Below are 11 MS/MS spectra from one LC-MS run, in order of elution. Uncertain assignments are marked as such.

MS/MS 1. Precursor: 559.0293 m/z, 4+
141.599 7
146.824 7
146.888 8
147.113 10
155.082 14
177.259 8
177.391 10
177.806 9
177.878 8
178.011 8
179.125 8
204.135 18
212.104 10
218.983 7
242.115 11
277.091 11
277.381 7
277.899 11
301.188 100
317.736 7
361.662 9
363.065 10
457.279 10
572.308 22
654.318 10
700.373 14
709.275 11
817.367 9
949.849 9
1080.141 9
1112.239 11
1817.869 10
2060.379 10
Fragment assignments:
147.113	y1
204.135	y2
301.188	y3
457.279	y5
572.308	y6
700.373	y8
212.104	b3
155.082	GP internal
242.115	PGS internal
Shortlist:
#1 GGPGSP(+15.99)GPKGEKGEPGGAGADGVPGK (doubtful)
#2 GGPGSPGPKGEKGEP(+15.99)GGAGADGVPGK (doubtful)
#3 GGP(+15.99)GSPGPKGEKGEPGGAGADGVPGK (doubtful)
The site of the modification is ambiguous.
Measured neutral mass: 2232.088 Da

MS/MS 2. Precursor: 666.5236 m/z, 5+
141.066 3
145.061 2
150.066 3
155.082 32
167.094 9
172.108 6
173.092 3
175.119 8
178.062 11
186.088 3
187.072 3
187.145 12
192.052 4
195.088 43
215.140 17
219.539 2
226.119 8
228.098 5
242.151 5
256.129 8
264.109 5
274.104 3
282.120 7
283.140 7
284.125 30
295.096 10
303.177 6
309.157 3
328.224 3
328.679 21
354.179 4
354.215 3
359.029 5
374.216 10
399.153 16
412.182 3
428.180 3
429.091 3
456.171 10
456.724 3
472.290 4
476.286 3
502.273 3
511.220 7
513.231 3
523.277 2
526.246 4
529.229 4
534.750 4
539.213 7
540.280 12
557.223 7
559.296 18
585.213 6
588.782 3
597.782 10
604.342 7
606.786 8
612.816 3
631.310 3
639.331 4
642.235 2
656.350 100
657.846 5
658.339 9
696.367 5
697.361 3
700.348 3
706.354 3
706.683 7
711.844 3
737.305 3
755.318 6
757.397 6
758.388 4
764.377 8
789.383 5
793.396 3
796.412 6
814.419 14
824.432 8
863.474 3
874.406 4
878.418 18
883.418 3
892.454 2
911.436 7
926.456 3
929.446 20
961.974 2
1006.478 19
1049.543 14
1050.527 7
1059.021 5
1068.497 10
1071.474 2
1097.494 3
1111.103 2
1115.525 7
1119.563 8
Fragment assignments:
175.119	y1
303.177	y3
374.216	y4
502.273	y5
559.296	y6
656.350	y7
328.679	y7(2+)
757.397	y8
814.419	y9
929.446	y10
1115.525	y12
606.786	y13(2+)
195.088	b2
282.120	b3
585.213	b6
642.235	b7
755.318	b8
883.418	b9
1068.497	b11
534.750	b11(2+)
789.383	b17(2+)
631.310	b20(3+)
1059.021	b23(2+)
706.354	b23(3+)
639.331	y7-NH3
796.412	y9-H2O
911.436	y10-H2O
1097.494	y12-H2O
597.782	y13-H2O(2+)
264.109	b3-H2O
737.305	b8-H2O
167.094	a2
145.061	SG internal
155.082	PG internal
186.088	GQ internal
187.072	GE internal
226.119	QP internal
256.129	GTP internal
274.104	N(+0.98)GT internal
283.140	GQP internal
284.125	GEP internal
354.179	QPGA internal
399.153	PGEN(+0.98) internal
456.171	PGEN(+0.98)G internal
557.223	PGEN(+0.98)GT internal
706.683	b23(3+)+i
Shortlist:
#1 GHSGMDGLKGQPGAQGVKGEPGAPGEN(+0.98)GTPGQAGAR (fairly confident)
Precursor error: +5.0 ppm; Share of listed intensity explained: 63%; Measured neutral mass: 3327.582 Da; Stretches of unproven order: G1-H2, G4-D6, G10-Q11, P12-V17, K18-E20, P21-A23, G25-E26, G34-A35

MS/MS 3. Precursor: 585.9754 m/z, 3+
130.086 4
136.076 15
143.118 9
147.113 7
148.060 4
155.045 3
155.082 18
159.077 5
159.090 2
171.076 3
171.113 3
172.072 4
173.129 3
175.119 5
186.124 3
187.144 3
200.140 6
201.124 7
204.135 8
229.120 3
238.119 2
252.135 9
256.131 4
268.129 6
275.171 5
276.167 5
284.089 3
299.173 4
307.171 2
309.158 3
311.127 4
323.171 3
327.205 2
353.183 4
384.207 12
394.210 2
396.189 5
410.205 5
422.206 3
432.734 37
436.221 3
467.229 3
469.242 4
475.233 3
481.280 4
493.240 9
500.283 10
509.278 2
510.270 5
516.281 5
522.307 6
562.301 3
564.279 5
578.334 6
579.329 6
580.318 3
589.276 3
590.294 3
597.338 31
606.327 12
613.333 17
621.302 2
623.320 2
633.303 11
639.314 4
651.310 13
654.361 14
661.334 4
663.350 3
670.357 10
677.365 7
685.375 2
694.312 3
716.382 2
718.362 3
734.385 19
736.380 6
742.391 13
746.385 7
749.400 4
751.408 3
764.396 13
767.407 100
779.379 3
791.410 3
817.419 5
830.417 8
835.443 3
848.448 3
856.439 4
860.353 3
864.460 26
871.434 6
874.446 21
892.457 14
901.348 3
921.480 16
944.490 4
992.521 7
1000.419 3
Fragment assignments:
147.113	y1
204.135	y2
275.171	y3
500.283	y6
597.338	y7
299.173	y7(2+)
654.361	y8
767.407	y9
384.207	y9(2+)
864.460	y10
432.734	y10(2+)
921.480	y11
992.521	y12
159.077	b2
256.131	b3
353.183	b4
410.205	b5
651.310	b8
764.396	b9
835.443	b10
892.457	b11
130.086	y1-NH3
186.124	y2-H2O
742.391	y18-NH3(2+)
238.119	b3-H2O
633.303	b8-H2O
746.385	b9-H2O
817.419	b10-H2O
874.446	b11-H2O
623.320	a8
143.118	GI-CO internal
155.082	GP internal
171.076	P(+15.99)G internal
171.113	GI internal
252.135	GPP internal
268.129	GPP(+15.99) internal
309.158	GPPG internal
323.171	PPGA internal
394.210	PPGAA internal
396.189	PGPSG internal
422.206	P(+15.99)GPPG internal
436.221	PPGPS internal
493.240	PPGPSG internal
509.278	PGPSGI internal
Shortlist:
#1 TGPPGPSGIAGPP(+15.99)GPPGAAGK (leaning)
#2 TGPPGPSGIAGPPGPP(+15.99)GAAGK (doubtful)
The site of the modification is ambiguous.
Measured neutral mass: 1754.904 Da

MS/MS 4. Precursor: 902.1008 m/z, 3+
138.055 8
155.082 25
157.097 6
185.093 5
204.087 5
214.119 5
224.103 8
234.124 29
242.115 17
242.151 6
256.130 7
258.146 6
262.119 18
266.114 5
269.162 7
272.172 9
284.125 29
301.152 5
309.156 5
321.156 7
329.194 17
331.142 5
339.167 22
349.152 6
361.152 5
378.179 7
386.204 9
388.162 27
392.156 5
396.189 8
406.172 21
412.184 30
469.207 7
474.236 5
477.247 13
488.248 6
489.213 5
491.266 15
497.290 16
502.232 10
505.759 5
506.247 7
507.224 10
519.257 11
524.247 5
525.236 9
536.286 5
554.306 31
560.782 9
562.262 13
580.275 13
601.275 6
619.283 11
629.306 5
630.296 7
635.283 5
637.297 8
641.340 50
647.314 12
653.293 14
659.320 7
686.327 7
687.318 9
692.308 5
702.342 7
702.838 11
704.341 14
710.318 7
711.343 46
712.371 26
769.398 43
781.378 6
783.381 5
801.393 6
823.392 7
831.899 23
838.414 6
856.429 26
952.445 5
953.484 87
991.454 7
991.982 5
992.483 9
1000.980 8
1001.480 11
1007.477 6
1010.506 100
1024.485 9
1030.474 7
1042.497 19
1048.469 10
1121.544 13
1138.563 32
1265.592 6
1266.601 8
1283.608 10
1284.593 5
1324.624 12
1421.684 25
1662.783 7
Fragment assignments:
272.172	y2
329.194	y3
497.290	y5
554.306	y6
641.340	y7
712.371	y8
769.398	y9
856.429	y10
953.484	y11
477.247	y11(2+)
1010.506	y12
505.759	y12(2+)
1138.563	y13
1324.624	y15
1421.684	y16
711.343	y16(2+)
1662.783	y19
831.899	y19(2+)
952.445	y22(2+)
1000.980	y23(2+)
262.119	b2
349.152	b3
406.172	b4
519.257	b5
647.314	b6
704.341	b7
801.393	b8
1042.497	b11
1283.608	b14
838.414	y10-H2O
992.483	y12-H2O
560.782	y13-H2O(2+)
702.342	y16-H2O(2+)
702.838	y16-NH3(2+)
823.392	y19-NH3(2+)
991.982	y23-H2O(2+)
331.142	b3-H2O
388.162	b4-H2O
629.306	b6-H2O
630.296	b6-NH3
686.327	b7-H2O
687.318	b7-NH3
1024.485	b11-H2O
1121.544	b12-H2O
1265.592	b14-H2O
234.124	a2
321.156	a3
378.179	a4
491.266	a5
155.082	GP internal
157.097	SP-CO internal
185.093	SP internal
224.103	PGS-H2O internal
242.115	PGS internal
242.151	LQ internal
258.146	SGL internal
266.114	PGE-H2O internal
284.125	PGE internal
309.156	GPPG internal
339.167	PPGS internal
386.204	SGLQ internal
396.189	PGSPG internal
412.184	PGEQ internal
469.207	PGEQG internal
525.236	PGSPGE internal
1001.480	y23(2+)+i
1266.601	b14-H2O+i
Shortlist:
#1 (+57.02)-GFSGLQGPPGSPGSPGEQGPSGASGPAGPR (tentative)
Measured neutral mass: 2703.281 Da

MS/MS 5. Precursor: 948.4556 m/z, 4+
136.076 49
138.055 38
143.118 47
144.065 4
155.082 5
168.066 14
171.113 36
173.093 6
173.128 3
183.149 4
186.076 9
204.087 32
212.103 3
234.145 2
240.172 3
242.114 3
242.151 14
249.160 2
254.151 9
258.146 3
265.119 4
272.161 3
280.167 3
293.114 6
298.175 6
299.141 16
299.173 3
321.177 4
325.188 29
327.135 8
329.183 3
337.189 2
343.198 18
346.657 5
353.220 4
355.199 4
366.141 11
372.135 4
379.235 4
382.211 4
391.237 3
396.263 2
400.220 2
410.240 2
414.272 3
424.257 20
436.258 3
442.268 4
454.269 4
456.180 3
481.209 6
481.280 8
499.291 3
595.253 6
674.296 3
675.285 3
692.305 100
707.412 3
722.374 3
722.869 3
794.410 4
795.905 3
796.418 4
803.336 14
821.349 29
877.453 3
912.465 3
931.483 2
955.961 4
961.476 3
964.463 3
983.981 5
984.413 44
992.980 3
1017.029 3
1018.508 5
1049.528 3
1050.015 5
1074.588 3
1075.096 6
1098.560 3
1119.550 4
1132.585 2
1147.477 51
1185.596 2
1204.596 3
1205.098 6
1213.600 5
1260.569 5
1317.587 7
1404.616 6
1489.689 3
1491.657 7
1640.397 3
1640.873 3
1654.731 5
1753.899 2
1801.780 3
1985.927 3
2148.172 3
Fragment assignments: none
Shortlist: no peptide assigned
Measured neutral mass: 3789.793 Da

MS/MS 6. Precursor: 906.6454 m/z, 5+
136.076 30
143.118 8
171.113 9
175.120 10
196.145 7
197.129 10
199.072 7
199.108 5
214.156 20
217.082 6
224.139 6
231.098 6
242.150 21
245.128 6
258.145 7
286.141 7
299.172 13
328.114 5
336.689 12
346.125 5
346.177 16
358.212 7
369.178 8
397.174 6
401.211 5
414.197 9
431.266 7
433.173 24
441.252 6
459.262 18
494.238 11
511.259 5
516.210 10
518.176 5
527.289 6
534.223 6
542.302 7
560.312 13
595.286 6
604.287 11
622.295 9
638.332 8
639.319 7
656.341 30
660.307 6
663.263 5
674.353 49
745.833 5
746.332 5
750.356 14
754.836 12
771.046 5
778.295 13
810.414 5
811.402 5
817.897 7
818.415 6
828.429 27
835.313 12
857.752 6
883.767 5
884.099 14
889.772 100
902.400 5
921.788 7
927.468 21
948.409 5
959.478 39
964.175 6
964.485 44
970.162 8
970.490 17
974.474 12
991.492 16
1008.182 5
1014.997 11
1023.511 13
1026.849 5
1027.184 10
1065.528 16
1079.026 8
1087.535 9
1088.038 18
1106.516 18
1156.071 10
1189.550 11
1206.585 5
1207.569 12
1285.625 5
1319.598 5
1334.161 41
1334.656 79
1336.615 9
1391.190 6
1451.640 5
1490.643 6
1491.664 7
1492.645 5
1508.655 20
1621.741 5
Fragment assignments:
175.120	y1
336.689	y5(2+)
401.211	y6(2+)
817.897	y13(2+)
959.478	y16(2+)
1023.511	y17(2+)
1087.535	y18(2+)
1156.071	y19(2+)
771.046	y19(3+)
1206.585	y20(2+)
1285.625	y22(2+)
1334.161	y23(2+)
889.772	y23(3+)
927.468	y24(3+)
970.162	y25(3+)
1026.849	y27(3+)
199.108	b2
346.177	b3
459.262	b4
560.312	b5
674.353	b6
828.429	b8
991.492	b9
1106.516	b10
1207.569	b11
1336.615	b12
1451.640	b13
1508.655	b14
1621.741	b15
1014.997	y17-NH3(2+)
1079.026	y18-NH3(2+)
441.252	b4-H2O
542.302	b5-H2O
656.341	b6-H2O
810.414	b8-H2O
811.402	b8-NH3
974.474	b9-NH3
1189.550	b11-H2O
1319.598	b12-NH3
1490.643	b14-H2O
171.113	a2
431.266	a4
199.072	DT-H2O internal
214.156	IQ-CO internal
217.082	DT internal
231.098	TE internal
242.150	IQ internal
286.141	N(+0.98)GI internal
299.172	GIQ internal
328.114	DTE-H2O internal
346.125	DTE internal
414.197	N(+0.98)GIQ internal
433.173	PGYD internal
494.238	PGTTH internal
534.223	PGYDT internal
622.295	PGTTHQ internal
663.263	PGYDTE internal
136.076	immonium Y
970.490	y25(3+)+i
1027.184	y27(3+)+i
1088.038	y18(2+)+i
1334.656	y23(2+)+i
Shortlist:
#1 PTFITNPGYDTEN(+0.98)GIQLPGTTHQQPSVGQQMIFEEHGFRR (doubtful)
#2 TPFITNPGYDTEN(+0.98)GIQLPGTTHQQPSVGQQMIFEEHGFRR (doubtful)
#3 TPFITNPGYDTENGIQLPGTTHQQPSVGQQMIFEEHGFRR as its M+1 isotope (doubtful)
Measured neutral mass: 4528.191 Da

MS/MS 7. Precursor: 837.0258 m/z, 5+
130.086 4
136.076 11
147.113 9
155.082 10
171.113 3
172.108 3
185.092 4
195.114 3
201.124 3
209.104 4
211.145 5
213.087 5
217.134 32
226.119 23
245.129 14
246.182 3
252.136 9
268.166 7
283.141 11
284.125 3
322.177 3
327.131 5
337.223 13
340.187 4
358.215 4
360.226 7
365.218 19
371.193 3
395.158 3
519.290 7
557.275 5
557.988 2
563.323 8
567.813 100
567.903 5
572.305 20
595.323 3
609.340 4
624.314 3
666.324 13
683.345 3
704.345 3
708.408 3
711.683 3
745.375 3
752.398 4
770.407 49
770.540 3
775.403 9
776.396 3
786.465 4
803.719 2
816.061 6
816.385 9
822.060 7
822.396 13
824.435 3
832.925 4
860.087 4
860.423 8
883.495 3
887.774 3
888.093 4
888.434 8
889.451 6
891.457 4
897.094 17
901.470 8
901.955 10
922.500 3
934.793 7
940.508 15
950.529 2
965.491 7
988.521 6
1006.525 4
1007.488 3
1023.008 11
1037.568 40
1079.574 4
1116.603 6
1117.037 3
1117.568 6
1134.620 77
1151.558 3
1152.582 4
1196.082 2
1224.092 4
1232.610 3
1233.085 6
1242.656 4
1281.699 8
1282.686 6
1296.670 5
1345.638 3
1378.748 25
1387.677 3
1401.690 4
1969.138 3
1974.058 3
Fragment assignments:
147.113	y1
246.182	y2
360.226	y3
572.305	y5
770.407	y7
883.495	y8
940.508	y9
1037.568	y10
519.290	y10(2+)
1134.620	y11
567.813	y11(2+)
1281.699	y12
1378.748	y13
666.324	b6
832.925	b14(2+)
901.470	b15(2+)
965.491	b16(2+)
1023.008	b17(2+)
1117.037	b19(2+)
822.060	b22(3+)
897.094	b24(3+)
1401.690	b25(2+)
934.793	b25(3+)
130.086	y1-NH3
752.398	y7-H2O
922.500	y9-H2O
1116.603	y11-H2O
824.435	b14-NH3(2+)
1151.558	b20-H2O(2+)
155.082	GP internal
171.113	GL internal
185.092	PD-CO internal
195.114	PP internal
211.145	LP internal
213.087	PD internal
217.134	PF-CO internal
226.119	PQ internal
245.129	PF internal
252.136	PPG internal
268.166	PGL internal
283.141	GPQ internal
327.131	PDN internal
358.215	LPF internal
365.218	PPGL internal
563.323	PPGLPT internal
609.340	PFPPGL internal
136.076	immonium Y
822.396	b22(3+)+i
Shortlist:
#1 EAPRPDYLLRPC(+57.02)PVHQN(+0.98)GMSSGPQLPFPPGLPTPDNVK as its M+1 isotope (fairly confident)
Share of listed intensity explained: 75%; Measured neutral mass: 4180.093 Da (M+1 peak); Stretches of unproven order: E1-D6, Y7-V14, G18-M19, S20-G22, P23-Q24, P32-T33, P34-D35

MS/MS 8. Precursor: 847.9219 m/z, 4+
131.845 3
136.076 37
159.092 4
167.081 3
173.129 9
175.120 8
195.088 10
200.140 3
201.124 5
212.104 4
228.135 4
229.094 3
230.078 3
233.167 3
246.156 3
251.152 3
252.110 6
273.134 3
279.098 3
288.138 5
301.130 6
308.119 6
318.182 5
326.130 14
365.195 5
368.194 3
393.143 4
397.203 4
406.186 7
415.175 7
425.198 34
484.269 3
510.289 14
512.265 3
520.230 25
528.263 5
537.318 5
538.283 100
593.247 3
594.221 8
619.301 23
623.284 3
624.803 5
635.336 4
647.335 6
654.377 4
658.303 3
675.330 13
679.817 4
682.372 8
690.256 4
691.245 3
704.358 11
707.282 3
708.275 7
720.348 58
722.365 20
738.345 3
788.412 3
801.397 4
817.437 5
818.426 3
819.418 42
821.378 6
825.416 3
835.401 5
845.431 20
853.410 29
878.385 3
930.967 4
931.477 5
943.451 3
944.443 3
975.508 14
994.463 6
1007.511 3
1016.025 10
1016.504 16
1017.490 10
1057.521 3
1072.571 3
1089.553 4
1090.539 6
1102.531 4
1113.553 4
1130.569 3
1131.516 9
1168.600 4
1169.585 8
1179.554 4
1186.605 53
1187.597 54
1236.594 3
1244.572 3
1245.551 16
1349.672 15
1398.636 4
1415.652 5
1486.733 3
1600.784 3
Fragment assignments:
175.120	y1
246.156	y2
406.186	y3
520.230	y4
619.301	y5
720.348	y6
819.418	y7
975.508	y9
1089.553	y10
1186.605	y11
1349.672	y12
1486.733	y13
1600.784	y14
930.967	y16(2+)
1016.025	y18(2+)
1072.571	y19(2+)
195.088	b2
326.130	b3
425.198	b4
538.283	b5
635.336	b6
722.365	b7
853.410	b8
1245.551	b11
623.284	b11(2+)
679.817	b12(2+)
1415.652	b13
252.110	y4-NH3(2+)
1168.600	y11-H2O
1169.585	y11-NH3
1007.511	y18-NH3(2+)
308.119	b3-H2O
704.358	b7-H2O
835.401	b8-H2O
1398.636	b13-NH3
943.451	b17-NH3(2+)
397.203	a4
510.289	a5
825.416	a8
173.129	VT-CO internal
200.140	NL-CO internal
201.124	VT internal
212.104	PN internal
228.135	NL internal
230.078	N(+0.98)N internal
273.134	HY-CO internal
279.098	YN(+0.98) internal
288.138	GMV internal
301.130	HY internal
318.182	GLF internal
365.195	INH internal
368.194	PNGV internal
393.143	YN(+0.98)N internal
415.175	NHY internal
512.265	FINH internal
528.263	INHY internal
136.076	immonium Y
931.477	y16(2+)+i
Shortlist:
#1 HGMVIPSMYN(+0.98)NLGLFINHYPNGVVTVNC(+57.02)AR (leaning)
#2 HGMVIPSMYNN(+0.98)LGLFINHYPNGVVTVNC(+57.02)AR (doubtful)
The site of the modification is ambiguous.
Measured neutral mass: 3387.658 Da

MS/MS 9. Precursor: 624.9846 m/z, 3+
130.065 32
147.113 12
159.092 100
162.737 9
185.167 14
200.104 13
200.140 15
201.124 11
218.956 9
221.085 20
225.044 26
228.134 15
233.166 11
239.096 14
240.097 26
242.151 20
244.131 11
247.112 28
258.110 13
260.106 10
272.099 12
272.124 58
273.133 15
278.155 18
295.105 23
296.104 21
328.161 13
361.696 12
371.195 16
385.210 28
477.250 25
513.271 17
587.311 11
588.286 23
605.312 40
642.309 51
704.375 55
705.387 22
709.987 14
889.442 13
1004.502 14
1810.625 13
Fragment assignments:
147.113	y1
278.155	y2
477.250	y4
605.312	y5
704.375	y6
1004.502	y8
272.124	b2
385.210	b3
513.271	b4
642.309	b5
588.286	y5-NH3
244.131	a2
200.104	QA internal
200.140	IN-CO internal
228.134	IN internal
240.097	QE-H2O internal
242.151	LQ internal
258.110	QE internal
260.106	QM internal
328.161	QAQ internal
371.195	LQE internal
159.092	immonium W
Shortlist:
#1 (+57.02)-VDLQEINNWVQAQMK (leaning)
Measured neutral mass: 1871.932 Da

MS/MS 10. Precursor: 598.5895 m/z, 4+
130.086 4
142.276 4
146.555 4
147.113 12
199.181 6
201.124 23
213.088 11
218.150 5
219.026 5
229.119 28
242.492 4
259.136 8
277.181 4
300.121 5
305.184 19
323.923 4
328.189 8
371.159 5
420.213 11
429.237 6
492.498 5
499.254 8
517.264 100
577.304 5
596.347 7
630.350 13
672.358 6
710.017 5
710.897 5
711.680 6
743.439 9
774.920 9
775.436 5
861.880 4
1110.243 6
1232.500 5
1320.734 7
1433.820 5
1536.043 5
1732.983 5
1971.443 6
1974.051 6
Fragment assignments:
147.113	y1
218.150	y2
305.184	y3
420.213	y4
517.264	y5
259.136	y5(2+)
630.350	y6
743.439	y7
229.119	b2
328.189	b3
429.237	b4
672.358	b6
596.347	b11(2+)
774.920	b14(2+)
130.086	y1-NH3
499.254	y5-H2O
201.124	a2
213.088	PD internal
300.121	PDS internal
371.159	PDSA internal
Shortlist:
#1 DIVTKN(+0.98)GVIHLIDEVLIPDSAK as its M+1 isotope (fairly confident)
Share of listed intensity explained: 73%; Measured neutral mass: 2390.329 Da (M+1 peak); Stretches of unproven order: D1-I2, K5-N6, G7-L11, I12-E14

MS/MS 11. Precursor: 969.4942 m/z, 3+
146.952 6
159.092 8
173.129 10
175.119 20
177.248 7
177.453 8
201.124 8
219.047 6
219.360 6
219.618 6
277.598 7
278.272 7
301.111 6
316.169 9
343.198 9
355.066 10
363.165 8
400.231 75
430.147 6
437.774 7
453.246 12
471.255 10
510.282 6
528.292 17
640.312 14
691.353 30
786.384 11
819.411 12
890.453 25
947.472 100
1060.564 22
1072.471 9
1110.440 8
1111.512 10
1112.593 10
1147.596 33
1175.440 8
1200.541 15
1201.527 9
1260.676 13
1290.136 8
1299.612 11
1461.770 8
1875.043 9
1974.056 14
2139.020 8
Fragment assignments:
175.119	y1
400.231	y3
528.292	y4
691.353	y5
819.411	y6
890.453	y7
947.472	y8
1060.564	y9
1147.596	y10
1260.676	y11
343.198	b3
471.255	b4
786.384	b6
1072.471	b9
1200.541	b10
1299.612	b11
510.282	y4-H2O
453.246	b4-H2O
640.312	b5-NH3
173.129	SL-CO internal
201.124	SL internal
159.092	immonium W
Shortlist:
#1 QTIQWENN(+0.98)GQVFSLLSLGAQYQPQR (fairly confident)
#2 QTIQWEN(+0.98)NGQVFSLLSLGAQYQPQR (doubtful)
The site of the modification is ambiguous.
Precursor error: +8.6 ppm; Share of listed intensity explained: 71%; Measured neutral mass: 2905.461 Da; Stretches of unproven order: Q1-I3, W5-E6, N7-G9, F12-L14, P23-Q24

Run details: Taxonomy: Mus musculus. Protein cleavage by trypsin. Recorded with HCD fragmentation (instrument: Q Exactive).